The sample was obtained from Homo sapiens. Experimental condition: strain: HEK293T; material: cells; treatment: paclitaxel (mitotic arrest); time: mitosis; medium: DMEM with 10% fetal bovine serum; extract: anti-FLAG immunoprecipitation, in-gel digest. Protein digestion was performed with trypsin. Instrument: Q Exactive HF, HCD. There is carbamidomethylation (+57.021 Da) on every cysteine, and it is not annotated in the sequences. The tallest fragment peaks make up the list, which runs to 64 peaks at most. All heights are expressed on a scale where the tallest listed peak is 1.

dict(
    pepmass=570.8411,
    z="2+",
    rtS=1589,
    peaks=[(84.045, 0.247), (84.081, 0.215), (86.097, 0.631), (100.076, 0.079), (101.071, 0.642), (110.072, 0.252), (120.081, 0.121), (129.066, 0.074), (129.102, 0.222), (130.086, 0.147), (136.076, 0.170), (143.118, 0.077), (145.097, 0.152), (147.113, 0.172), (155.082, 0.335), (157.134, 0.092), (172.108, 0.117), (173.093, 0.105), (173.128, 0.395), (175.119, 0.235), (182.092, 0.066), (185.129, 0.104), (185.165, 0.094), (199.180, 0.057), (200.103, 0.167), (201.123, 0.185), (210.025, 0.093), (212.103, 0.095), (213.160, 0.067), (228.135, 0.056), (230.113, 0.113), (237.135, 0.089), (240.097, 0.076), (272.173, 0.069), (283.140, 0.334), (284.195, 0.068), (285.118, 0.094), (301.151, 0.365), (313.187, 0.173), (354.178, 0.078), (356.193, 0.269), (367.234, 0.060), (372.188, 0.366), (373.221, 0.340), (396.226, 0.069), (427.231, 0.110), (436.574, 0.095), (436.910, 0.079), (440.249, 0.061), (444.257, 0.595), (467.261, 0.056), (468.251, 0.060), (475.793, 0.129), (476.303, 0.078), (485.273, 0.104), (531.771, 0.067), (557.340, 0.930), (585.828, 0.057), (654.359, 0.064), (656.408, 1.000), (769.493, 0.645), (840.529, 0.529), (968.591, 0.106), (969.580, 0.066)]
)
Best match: ATQALVLAPTR
ID confidence: high, 99%
PTMs: none
Error: +1.2 ppm
Share of listed intensity explained: 73%
Source protein: Eukaryotic initiation factor 4A-I (EIF4A1, P60842)
Observed mass: 1139.668 Da
Residues whose order the peaks leave open: A1-T2, P9-T10
Fragment assignments: y6 at 656.408; y5 at 557.340; y7 at 769.493; Q immonium at 101.071; L/I immonium at 86.097; y4 at 444.257; y8 at 840.529; b4 at 372.188; b3 at 301.151; y3 at 373.221; b2-H2O at 155.082; b3-H2O at 283.140; y3-NH3 at 356.193; Q-NH3 immonium at 84.045; y1 at 175.119; int(QAL) at 313.187; int(QA) at 200.103; a2 at 145.097; y9-H2O 2+ at 475.793; int(QA-CO) at 172.108; int(TQ) at 230.113; y4-NH3 at 427.231; y9 at 968.591; b2 at 173.093; b5 at 485.273; int(AL) at 185.129; int(TQ-H2O) at 212.103; int(LV-CO) at 185.165; int(AL-CO) at 157.134; b4-H2O at 354.178; int(ALV) at 284.195; int(LV) at 213.160; b5-H2O at 467.261